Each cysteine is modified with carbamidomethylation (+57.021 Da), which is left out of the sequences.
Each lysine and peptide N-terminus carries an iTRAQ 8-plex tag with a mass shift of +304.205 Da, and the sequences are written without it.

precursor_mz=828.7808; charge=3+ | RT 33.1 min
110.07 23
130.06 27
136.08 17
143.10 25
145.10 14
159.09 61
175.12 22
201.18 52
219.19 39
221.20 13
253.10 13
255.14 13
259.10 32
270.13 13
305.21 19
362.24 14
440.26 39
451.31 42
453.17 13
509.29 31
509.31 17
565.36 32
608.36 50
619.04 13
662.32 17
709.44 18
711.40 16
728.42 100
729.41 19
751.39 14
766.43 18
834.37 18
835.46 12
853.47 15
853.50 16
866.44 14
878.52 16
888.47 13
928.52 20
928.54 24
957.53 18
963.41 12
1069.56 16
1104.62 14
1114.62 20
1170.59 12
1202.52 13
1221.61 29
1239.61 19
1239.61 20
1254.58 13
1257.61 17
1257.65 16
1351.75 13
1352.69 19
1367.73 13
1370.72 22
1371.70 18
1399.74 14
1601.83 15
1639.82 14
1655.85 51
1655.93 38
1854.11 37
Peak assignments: y1+ at 451.31, y2+ at 565.36, y3+ at 728.42, y5+ at 928.54, y6+ at 1114.62, y13++ at 888.47, b1+ at 362.24, b2+ at 509.29, b3+ at 608.36, b5+ at 766.43, b6+ at 853.47, b8+ at 1069.56, b9+ at 1170.59, b10+ at 1257.61, b11+ at 1370.72, y3-NH3+ at 711.40, b6-H2O+ at 835.46, b10-H2O+ at 1239.61, b11-H2O+ at 1352.69, b13-H2O+ at 1639.82, immonium Y at 136.08, immonium W at 159.09, tag ion at 305.21
Candidates, best first:
- GFVTGSTDTSLWTVYNK	near certain, 99%
Elemental formula: C99[13C]14H174N26[15N]2O34 | Share of listed intensity explained: 42% | Bonds covered: 14 of 16 | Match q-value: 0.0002 | Observed mass: 2483.321 Da | Residues whose order the peaks leave open: T7-D8, T13-V14

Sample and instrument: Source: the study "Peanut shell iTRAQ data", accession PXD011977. Taxonomy: Arachis hypogaea. Sample conditions: run type: fraction series; material: shell; extract: high-pH reversed-phase peptide fraction; itraq channels: mixed treatment conditions. Proteolytic enzyme: trypsin. Spectra from TripleTOF 5600.